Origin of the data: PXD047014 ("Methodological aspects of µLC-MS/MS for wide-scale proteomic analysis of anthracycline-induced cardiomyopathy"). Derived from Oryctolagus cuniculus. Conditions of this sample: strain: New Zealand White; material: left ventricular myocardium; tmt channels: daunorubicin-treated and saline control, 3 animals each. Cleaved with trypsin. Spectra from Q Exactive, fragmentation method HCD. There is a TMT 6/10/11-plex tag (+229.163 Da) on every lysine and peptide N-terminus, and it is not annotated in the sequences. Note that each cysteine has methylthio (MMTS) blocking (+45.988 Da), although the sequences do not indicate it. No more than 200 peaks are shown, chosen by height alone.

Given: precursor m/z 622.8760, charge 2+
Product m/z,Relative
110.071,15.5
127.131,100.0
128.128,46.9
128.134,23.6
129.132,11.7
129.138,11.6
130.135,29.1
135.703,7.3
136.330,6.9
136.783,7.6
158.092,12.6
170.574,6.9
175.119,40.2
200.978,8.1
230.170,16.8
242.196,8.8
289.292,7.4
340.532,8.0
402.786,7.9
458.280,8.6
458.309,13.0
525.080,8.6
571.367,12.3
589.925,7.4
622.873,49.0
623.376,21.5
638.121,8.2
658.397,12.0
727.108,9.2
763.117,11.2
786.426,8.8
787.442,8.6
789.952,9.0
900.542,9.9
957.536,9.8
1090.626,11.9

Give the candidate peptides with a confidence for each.
DLLSELGIR
Conf.: almost certain, 99%
Competing matches: -

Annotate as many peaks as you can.
127.131 reporter, 622.873 precursor(2+), 128.128 reporter, 175.119 y1, 130.135 reporter, 128.134 reporter, 623.376 precursor(2+) 13C, 230.170 tag ion, 458.309 y4, 158.092 y1-NH3, 571.367 b3, 658.397 b4, 129.132 reporter, 129.138 reporter, 900.542 y8, 957.536 b7, 787.442 b5, 458.280 b2

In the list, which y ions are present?
y1, y4 and y8.